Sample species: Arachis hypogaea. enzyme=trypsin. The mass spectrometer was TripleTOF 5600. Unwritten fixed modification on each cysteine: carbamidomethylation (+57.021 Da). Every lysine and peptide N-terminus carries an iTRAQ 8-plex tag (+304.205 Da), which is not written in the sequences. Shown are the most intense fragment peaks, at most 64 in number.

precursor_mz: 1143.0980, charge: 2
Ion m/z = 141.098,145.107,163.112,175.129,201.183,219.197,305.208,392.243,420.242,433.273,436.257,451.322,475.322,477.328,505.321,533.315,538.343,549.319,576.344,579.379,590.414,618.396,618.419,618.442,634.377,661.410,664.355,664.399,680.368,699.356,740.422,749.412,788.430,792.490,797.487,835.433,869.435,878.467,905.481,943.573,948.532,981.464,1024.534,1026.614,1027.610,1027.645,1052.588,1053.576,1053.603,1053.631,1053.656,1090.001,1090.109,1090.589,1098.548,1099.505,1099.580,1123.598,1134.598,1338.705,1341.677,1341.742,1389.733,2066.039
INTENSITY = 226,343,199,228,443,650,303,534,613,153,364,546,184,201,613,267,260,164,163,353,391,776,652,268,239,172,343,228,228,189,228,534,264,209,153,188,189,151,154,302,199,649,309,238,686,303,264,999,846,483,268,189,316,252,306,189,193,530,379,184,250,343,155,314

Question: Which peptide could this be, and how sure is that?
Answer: DLTDFQVQEYYGAK
Match confidence: 0.99

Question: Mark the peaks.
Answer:
* 451.322 = y1
* 579.379 = y3
* 1389.733 = y9
* 420.242 = b1
* 533.315 = b2
* 634.377 = b3
* 749.412 = b4
* 1024.534 = b6
* 1123.598 = b7
* 878.467 = b5-H2O
* 392.243 = a1
* 505.321 = a2
* 1134.598 = p-NH3²⁺
* 305.208 = tag ion

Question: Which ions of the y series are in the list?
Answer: y1, y3 and y9.

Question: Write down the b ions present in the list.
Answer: b1, b2, b3, b4, b6 and b7.